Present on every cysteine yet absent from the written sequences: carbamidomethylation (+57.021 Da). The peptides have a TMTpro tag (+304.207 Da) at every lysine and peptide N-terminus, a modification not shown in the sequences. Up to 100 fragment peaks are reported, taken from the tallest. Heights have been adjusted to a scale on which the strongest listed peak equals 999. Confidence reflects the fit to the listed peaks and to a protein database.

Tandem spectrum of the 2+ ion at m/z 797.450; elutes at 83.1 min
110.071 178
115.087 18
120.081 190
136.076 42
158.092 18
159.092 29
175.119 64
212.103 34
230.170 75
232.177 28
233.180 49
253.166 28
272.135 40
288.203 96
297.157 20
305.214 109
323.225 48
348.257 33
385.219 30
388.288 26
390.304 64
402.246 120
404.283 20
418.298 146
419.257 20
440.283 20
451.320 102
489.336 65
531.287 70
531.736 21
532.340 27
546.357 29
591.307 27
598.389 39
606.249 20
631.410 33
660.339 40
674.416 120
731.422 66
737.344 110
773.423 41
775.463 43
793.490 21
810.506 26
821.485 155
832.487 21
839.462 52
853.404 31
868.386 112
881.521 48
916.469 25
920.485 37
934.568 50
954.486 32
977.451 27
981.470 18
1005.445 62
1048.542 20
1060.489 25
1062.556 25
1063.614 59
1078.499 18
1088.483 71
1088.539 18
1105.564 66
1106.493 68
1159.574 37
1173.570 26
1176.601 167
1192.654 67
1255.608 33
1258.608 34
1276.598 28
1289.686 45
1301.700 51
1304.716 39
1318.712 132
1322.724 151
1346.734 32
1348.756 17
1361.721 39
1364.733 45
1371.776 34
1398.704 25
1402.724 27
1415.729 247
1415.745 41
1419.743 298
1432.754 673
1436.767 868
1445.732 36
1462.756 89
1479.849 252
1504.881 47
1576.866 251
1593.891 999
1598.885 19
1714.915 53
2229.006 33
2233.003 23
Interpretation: LAGQFLEELRN (secure)
Modifications: only the fixed ones; Formula: C65[13C]7H117N17[15N]2O21; From protein: Myelin-oligodendrocyte glycoprotein (Mog, Q63345)
Ion assignments:
402.246,y3
531.287,y4
773.423,y6
920.485,y7
1048.542,y8
1105.564,y9
1176.601,y10
418.298,b1
489.336,b2
546.357,b3
674.416,b4
821.485,b5
934.568,b6
1063.614,b7
1192.654,b8
731.422,b10(2+)
272.135,y2-NH3
385.219,y3-NH3
1088.539,y9-NH3
1159.574,y10-NH3
390.304,a1
793.490,a5
1593.891,p
120.081,imm. F
305.214,cleaved tag

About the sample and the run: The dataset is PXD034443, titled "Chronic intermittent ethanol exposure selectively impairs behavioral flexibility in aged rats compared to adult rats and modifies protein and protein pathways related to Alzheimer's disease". Sample organism: Rattus norvegicus. Recorded for this sample: material: hippocampus; time: aged (70 weeks old at start); tmt mix: ethanol gavage and water gavage rats; fraction: 17. Cleavage enzyme: trypsin. Instrument of acquisition: Q Exactive HF.